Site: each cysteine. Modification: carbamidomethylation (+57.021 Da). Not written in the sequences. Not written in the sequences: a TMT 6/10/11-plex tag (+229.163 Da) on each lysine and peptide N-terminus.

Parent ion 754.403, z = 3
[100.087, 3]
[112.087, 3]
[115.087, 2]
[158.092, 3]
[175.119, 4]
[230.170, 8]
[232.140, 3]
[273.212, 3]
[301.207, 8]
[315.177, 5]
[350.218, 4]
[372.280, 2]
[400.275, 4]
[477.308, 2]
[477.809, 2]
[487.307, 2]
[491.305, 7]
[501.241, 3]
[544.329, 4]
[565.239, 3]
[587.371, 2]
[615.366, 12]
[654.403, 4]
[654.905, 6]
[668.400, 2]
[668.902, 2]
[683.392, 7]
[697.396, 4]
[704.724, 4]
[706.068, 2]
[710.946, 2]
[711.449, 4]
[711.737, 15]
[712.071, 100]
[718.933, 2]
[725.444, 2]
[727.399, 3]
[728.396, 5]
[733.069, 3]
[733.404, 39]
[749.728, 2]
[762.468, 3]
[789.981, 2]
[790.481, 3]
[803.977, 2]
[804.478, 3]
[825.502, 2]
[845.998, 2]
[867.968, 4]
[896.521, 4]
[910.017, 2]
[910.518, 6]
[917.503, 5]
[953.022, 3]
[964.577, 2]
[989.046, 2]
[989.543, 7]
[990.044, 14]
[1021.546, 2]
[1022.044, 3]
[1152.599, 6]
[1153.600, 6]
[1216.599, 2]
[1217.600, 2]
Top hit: AVSGAPLRPGTVLGTM[+15.9949]EM[+15.9949]GR, 99%
Modified residues: oxidation on M16 and oxidation on M18
Calculated mass: 2260.1871 Da
Order not shown by the fragments: P6-L7, P9-V12, L13-T15, M16-M18
Peak identities: Imm-R-17 = 112.087 | y1-17 = 158.092 | y1 = 175.119 | whole tag = 230.170 | y2 = 232.140 | a1 = 273.212 | b1 = 301.207 | y3-64 = 315.177 | a2 = 372.280 | b2 = 400.275 | b3 = 487.307 | b8^2 = 491.305 | b4 = 544.329 | a5 = 587.371 | b5 = 615.366 | b12^2 = 668.400 | b12^2+i = 668.902 | p-64^3 = 733.069 | b15^2 = 803.977 | b15^2+i = 804.478 | b7 = 825.502 | b8-17 = 964.577 | y12-64 = 1216.599 | y12-64+i = 1217.600

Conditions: Sample source (organism): Rattus norvegicus. Heated tissue or blood lysates processed with modified SP3, trypsin digestion, TMT10 labelling; shotgun LC-MS/MS on Q Exactive and Orbitrap Fusion Lumos. For digestion, trypsin was used. Dissociation method: HCD.